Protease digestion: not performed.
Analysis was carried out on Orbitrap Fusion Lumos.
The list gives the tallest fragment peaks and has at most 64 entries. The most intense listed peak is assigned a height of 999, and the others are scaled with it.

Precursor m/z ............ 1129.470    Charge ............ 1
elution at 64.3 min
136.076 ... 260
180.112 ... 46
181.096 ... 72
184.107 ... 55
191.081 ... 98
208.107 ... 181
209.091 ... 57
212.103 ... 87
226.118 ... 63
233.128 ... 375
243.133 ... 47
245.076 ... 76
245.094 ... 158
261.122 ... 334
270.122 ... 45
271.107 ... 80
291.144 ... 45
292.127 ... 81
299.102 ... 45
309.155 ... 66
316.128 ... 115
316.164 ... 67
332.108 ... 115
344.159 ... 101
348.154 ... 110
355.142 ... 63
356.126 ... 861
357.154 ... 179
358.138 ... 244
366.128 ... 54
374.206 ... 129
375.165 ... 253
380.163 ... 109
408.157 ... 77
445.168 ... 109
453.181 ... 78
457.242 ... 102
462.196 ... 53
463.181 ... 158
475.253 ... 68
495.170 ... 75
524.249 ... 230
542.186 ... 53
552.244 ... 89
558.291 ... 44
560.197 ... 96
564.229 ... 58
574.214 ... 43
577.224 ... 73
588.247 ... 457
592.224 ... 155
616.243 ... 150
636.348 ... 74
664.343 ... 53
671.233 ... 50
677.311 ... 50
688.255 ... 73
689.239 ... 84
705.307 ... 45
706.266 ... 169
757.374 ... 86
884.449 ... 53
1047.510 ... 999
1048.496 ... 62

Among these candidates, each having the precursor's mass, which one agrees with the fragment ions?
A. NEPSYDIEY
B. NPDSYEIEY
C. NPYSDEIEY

Choose C, NPYSDEIEY.

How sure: 99%
What each peak is:
* 136.08 = Y immonium
* 184.11 = a2+
* 212.10 = b2+
* 375.17 = b3+
* 445.17 = b4-NH3+
* 462.20 = b4+
* 560.20 = b5-NH3+
* 577.22 = b5+
* 688.26 = b6-H2O+
* 689.24 = b6-NH3+
* 706.27 = b6+